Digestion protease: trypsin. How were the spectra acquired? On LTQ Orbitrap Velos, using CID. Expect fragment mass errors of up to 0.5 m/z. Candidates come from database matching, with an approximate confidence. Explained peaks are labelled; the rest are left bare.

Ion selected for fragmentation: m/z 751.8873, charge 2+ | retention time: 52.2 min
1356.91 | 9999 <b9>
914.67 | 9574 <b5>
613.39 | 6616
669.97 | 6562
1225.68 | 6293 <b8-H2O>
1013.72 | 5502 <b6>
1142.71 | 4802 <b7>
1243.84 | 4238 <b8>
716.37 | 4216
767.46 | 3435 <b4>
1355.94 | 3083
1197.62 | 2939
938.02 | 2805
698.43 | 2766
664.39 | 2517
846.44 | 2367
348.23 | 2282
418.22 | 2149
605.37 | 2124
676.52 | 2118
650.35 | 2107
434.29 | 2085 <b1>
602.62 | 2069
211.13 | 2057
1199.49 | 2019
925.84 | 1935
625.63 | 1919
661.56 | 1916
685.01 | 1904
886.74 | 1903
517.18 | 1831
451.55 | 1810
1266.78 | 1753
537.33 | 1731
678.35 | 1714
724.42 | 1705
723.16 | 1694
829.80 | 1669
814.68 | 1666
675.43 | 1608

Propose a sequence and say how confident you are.
(itraq8)-EFDAFVETLQ 99%